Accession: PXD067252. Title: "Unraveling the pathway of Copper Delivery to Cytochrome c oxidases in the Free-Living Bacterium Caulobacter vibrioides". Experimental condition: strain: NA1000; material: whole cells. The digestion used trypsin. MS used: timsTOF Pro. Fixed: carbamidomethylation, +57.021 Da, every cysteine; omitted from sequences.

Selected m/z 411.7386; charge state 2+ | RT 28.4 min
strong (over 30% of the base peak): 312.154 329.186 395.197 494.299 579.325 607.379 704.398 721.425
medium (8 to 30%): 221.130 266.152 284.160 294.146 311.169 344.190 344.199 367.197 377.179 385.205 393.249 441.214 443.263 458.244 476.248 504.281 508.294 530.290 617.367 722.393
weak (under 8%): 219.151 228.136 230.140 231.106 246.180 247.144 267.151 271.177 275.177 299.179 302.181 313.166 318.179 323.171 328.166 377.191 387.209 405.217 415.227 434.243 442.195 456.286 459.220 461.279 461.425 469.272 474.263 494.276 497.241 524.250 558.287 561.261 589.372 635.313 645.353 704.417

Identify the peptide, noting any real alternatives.
- TNLTFVK	high, 99%

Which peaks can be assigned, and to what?
494.30 y4+ | 607.38 y5+ | 312.15 b3-NH3+ | 704.40 y6-NH3+ | 721.43 y6+ | 329.19 b3+ | 311.17 b3-H2O+ | 393.25 y3+ | 476.25 int(NLTF) | 461.28 int(LTFV) | 246.18 y2+ | 247.14 int(FV) | 219.15 int(FV-CO) | 589.37 y5-H2O+ | 228.14 int(NL)

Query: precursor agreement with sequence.
Theoretical m/z = 411.7396, thus error = -2.5 ppm.

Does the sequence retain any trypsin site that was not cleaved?
Count: 0.

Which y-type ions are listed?
y2, y3, y4, y5 and y6.

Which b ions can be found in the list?
b3.